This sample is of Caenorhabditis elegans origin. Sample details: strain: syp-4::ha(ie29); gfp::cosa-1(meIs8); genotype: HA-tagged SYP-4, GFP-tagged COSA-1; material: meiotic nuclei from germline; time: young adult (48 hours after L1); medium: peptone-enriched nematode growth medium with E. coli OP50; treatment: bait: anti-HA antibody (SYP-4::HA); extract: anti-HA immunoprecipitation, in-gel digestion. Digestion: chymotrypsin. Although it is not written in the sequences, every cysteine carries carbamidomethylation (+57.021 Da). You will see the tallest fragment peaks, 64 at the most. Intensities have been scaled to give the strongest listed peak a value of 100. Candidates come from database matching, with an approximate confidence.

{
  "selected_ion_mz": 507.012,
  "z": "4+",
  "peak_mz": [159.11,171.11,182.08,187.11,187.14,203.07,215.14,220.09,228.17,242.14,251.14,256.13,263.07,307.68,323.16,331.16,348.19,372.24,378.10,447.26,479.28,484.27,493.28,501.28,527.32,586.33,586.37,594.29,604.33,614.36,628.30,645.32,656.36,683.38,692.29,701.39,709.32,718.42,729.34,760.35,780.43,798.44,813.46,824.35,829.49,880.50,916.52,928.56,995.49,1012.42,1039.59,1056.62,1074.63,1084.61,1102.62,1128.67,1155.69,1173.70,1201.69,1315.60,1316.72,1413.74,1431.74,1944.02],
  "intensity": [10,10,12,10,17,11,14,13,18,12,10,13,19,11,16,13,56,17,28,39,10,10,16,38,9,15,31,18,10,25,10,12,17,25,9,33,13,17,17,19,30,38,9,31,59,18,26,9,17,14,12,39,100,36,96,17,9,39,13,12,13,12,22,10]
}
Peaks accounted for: 220.09 y2, 348.19 y3, 447.26 y4, 594.29 y5, 709.32 y6, 824.35 y7, 372.24 b3, 501.28 b4, 251.14 b4(2+), 614.36 b5, 307.68 b5(2+), 701.39 b6, 829.49 b7, 916.52 b8, 1102.62 b10, 1201.69 b11, 1316.72 b12, 1431.74 b13, 203.07 y2-NH3, 331.16 y3-NH3, 645.32 y6-CH4SO, 692.29 y6-NH3, 760.35 y7-CH4SO, 242.14 b4-H2O(2+), 683.38 b6-H2O, 493.28 b9-H2O(2+), 1084.61 b10-H2O, 1413.74 b13-H2O, 586.37 a5, 1074.63 a10, 1173.70 a11, 159.11 int SV-CO, 187.11 int SV, 228.17 int VK, 263.07 int DM(ox), 378.10 int DDM(ox)
Ranking:
1. RSKEISKSSVVDDM(ox)VKSN	very high
Modifications: oxidation on M14 | Elemental formula: C82H145N25O32S | Backbone bonds with an ion: 13 of 17 | Protein: Inositol-3-phosphate synthase (inos-1, G5ED01) | Location: 359-376 | Protein's organism: Caenorhabditis elegans | Neutral mass: 2024.019 Da | Cleavage: one end was not made by the enzyme | Order not fixed by the main ion series: R1-K3, S9-V10, S17-N18